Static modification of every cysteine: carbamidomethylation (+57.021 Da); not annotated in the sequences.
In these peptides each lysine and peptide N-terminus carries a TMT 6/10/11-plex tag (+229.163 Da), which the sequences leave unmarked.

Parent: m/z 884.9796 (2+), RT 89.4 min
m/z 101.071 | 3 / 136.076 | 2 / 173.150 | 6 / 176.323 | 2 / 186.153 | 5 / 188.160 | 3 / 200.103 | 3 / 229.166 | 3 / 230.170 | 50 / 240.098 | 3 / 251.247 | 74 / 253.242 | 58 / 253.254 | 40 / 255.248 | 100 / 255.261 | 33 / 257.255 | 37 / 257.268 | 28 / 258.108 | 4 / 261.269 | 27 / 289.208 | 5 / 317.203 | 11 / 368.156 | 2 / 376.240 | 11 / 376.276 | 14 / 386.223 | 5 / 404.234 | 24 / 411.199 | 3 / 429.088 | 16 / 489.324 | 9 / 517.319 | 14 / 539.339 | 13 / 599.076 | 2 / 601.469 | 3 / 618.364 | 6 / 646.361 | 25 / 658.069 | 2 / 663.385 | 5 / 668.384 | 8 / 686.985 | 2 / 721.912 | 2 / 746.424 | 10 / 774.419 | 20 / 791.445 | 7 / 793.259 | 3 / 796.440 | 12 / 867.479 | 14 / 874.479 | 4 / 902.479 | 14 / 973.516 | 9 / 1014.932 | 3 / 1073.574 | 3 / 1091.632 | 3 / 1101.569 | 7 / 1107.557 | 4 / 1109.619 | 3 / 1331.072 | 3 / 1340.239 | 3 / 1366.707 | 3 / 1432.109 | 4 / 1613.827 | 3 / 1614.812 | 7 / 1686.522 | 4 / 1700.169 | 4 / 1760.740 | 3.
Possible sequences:
1. SSIEQQAQEYK [0.99]
Mods: only the fixed ones
Molecular formula: C71[13C]8H127N17[15N]2O26
Calculated monoisotopic mass: 1767.9409 Da
Precursor error: +2.1 ppm
Intensity explained: 36%
Backbone bonds with an ion: 10 of 10
Precursor neutral mass: 1767.945 Da
Labelled peaks: 101.071 is imm Q, 136.076 is imm Y, 230.170 is cleaved tag, 289.208 is a(1), 317.203 is b(1), 376.240 is a(2), 376.276 is y(1), 386.223 is b(2)-H2O, 404.234 is b(2), 489.324 is a(3), 517.319 is b(3), 539.339 is y(2), 618.364 is a(4), 646.361 is b(4), 668.384 is y(3), 746.424 is a(5), 774.419 is b(5), 796.440 is y(4), 867.479 is y(5), 874.479 is a(6), 902.479 is b(6), 973.516 is b(7), 1073.574 is a(8), 1101.569 is b(8)

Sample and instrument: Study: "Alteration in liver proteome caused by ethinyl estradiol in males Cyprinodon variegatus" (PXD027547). The sample was obtained from Cyprinodon variegatus. The sample: run type: fraction series; material: liver; sex: male; TMT mix: 5 ethinyl estradiol 100 ng/L pools and 5 solvent control (DMSO) pools; time: 7 days exposure. The sample was digested using trypsin. Run on LTQ Orbitrap Elite.